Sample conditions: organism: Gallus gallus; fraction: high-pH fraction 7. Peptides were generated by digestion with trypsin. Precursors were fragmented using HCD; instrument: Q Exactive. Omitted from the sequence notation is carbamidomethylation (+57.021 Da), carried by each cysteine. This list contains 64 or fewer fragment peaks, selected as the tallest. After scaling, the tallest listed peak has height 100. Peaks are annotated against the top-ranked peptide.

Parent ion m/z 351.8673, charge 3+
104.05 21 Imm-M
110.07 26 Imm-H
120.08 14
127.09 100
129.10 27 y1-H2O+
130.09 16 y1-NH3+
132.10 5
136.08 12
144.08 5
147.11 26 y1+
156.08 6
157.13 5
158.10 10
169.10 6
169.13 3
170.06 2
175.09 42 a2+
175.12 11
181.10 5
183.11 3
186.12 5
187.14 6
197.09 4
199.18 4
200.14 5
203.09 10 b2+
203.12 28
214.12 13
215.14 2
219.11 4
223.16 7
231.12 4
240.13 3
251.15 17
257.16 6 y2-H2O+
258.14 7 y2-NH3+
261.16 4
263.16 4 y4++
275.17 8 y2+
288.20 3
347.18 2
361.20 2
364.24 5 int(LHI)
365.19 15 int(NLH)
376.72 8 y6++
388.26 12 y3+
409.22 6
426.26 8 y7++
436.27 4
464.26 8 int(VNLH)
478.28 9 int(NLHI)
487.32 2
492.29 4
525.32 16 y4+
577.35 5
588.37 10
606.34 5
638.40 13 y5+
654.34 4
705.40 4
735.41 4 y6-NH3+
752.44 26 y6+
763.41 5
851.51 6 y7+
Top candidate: AMVNLHIQK
Confidence: 99%
Mods: none
Monoisotopic mass: 1052.5801 Da
Intensity explained: 48%
Cleavages seen: 7 of 8
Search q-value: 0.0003
Taxon: Gallus gallus